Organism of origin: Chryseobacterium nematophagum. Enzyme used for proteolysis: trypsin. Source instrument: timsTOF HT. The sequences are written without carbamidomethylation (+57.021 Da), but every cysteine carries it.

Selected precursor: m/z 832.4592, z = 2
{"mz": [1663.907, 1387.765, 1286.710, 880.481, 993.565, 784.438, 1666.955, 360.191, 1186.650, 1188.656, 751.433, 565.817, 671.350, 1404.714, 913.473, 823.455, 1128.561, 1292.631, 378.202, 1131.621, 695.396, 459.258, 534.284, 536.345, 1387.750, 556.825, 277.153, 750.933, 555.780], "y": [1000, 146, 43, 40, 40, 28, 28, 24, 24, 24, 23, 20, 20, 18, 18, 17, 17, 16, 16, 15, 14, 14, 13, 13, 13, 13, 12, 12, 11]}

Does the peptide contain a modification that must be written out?
Yes. What should be reported: deamidation on Q8.

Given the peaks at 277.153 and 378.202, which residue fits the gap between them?
Gap of 101.049 observed, consistent with residue mass 101.048 for threonine (T).

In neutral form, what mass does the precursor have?
Mass (neutral) 1662.904 Da, computed as (m/z − 1.00728) × 2.

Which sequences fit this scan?
1. YITVGHLQ(deam)AGSYLLK (0.99)

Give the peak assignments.
277.153	b2
360.191	b3-H2O
378.202	b3
459.258	b4-H2O
534.284	b5
536.345	y4
555.780	b11-H2O^2
565.817	y10^2
671.350	b6
750.933	y14^2
751.433	y7
784.438	b7
823.455	parent-H2O^2
880.481	y8
913.473	b8
993.565	y9
1128.561	b11
1286.710	y12
1387.765	y13
1404.714	b13
1663.907	parent

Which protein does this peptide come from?
T9SS C-terminal target domain-containing protein (D1632_14110, A0A3M7L9R1), residues 599 to 613.

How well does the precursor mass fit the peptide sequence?
The calculated value is m/z 832.4563, and the resulting error is +3.4 ppm.

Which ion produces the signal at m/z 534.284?
mz=534.284; ion=b5; description=the first 5 residues (YITVG), charge 1+